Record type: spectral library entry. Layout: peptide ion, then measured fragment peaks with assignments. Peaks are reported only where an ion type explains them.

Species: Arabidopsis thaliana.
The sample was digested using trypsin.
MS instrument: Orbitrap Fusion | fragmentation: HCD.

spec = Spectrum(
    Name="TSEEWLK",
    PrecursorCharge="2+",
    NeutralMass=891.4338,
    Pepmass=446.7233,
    x=[84.044, 84.081, 86.096, 102.055, 129.102, 130.086, 147.113, 159.092, 161.092, 171.076, 189.087, 242.186, 260.197, 300.121, 346.126, 575.319, 704.364, 791.392],
    I=[42, 34, 25, 20, 33, 36, 54, 71, 100, 23, 60, 9, 53, 6, 24, 15, 13, 8],
    ion=["imm. E-H2O", "imm. K-NH3", "imm. L/I", "imm. E", "y1-H2O", "y1-NH3", "y1", "imm. W", "a2", "b2-H2O", "b2", "y2-H2O", "y2", "b3-H2O", "internal SEE", "y4", "y5", "y6"]
)
ID confidence: 0.98

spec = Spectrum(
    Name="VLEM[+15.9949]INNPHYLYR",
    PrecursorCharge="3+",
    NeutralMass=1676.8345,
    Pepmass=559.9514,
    x=[110.071, 136.075, 175.119, 185.164, 213.160, 215.139, 229.094, 233.131, 235.118, 243.133, 259.074, 261.127, 277.086, 338.182, 376.198, 390.169, 424.724, 451.266, 481.748, 530.251, 538.769, 539.269, 586.793, 595.308, 595.813, 614.329, 636.831, 668.826, 669.327, 701.349, 724.339, 724.841, 733.346, 733.851, 751.389, 848.443, 962.486, 963.489, 1076.527, 1189.604],
    I=[6, 7, 18, 100, 35, 9, 8, 11, 7, 6, 24, 6, 19, 15, 11, 10, 19, 18, 7, 9, 15, 16, 6, 16, 23, 40, 11, 13, 17, 12, 7, 17, 14, 21, 16, 91, 17, 21, 28, 12],
    ion=["imm. H", "imm. Y", "y1", "a2", "b2", "internal LE-CO", "internal NN", "internal M[+15.9949]I-CO", "internal PH", "internal LE", "internal EM[+15.9949]-H2O", "internal M[+15.9949]I", "internal EM[+15.9949]", "y2", "y5++", "internal LEM[+15.9949]", "y6++", "y3", "y7++", "y8-NH3++", "y8++", "y8++ iso1", "y9-NH3++", "y9++", "y9++ iso1", "y4", "y10-CH4SO++", "y10++", "y10++ iso1", "y11-CH4SO++", "y11-H2O++", "y11-NH3++", "y11++", "y11++ iso1", "y5", "y6", "y7", "y7 iso1", "y8", "y9"]
)
ID confidence: 0.99